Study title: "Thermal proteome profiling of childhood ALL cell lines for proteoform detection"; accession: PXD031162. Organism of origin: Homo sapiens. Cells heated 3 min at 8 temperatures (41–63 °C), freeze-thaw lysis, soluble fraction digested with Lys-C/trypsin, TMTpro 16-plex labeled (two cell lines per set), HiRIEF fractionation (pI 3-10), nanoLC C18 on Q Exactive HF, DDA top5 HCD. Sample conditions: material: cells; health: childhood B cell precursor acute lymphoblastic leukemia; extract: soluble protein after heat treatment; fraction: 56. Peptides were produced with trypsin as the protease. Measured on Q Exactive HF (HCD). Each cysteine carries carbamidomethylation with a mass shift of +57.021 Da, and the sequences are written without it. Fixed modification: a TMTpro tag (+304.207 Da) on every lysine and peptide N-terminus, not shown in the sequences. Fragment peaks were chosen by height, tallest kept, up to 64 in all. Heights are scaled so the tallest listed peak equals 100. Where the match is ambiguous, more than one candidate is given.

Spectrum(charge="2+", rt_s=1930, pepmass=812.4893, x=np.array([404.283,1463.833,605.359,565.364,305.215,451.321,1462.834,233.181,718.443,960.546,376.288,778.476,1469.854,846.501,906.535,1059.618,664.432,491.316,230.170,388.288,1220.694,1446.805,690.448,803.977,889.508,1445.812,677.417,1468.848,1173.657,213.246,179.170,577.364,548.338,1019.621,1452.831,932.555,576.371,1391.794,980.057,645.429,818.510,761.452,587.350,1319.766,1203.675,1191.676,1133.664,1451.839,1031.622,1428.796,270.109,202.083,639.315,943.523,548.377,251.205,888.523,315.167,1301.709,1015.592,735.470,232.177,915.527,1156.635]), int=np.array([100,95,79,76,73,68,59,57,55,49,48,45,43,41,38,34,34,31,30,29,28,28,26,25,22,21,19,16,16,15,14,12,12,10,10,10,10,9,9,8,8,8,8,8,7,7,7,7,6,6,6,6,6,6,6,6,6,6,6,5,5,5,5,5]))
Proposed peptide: VSNIQNVNK
Reliability: high, 99%
Other contenders: -
Monoisotopic mass: 1622.9601 Da; Error: +2.4 ppm; Source protein: Abnormal spindle-like microcephaly-associated protein (ASPM, Q8IZT6); Neutral mass: 1622.964 Da
Fragment annotation: 202.083 (internal SN) | 305.215 (cleaved tag) | 315.167 (internal SNI) | 376.288 (a1) | 404.283 (b1) | 451.321 (y1) | 491.316 (b2) | 548.338 (y2-NH3) | 565.364 (y2) | 577.364 (a3) | 587.350 (b3-H2O) | 605.359 (b3) | 664.432 (y3) | 690.448 (a4) | 718.443 (b4) | 761.452 (y4-NH3) | 778.476 (y4) | 803.977 (precursor-NH3++) | 818.510 (a5) | 846.501 (b5) | 889.508 (y5-NH3) | 906.535 (y5) | 932.555 (a6) | 943.523 (b6-NH3) | 960.546 (b6) | 1019.621 (y6) | 1031.622 (a7) | 1059.618 (b7) | 1133.664 (y7) | 1156.635 (b8-NH3) | 1173.657 (b8) | 1203.675 (y8-NH3) | 1220.694 (y8)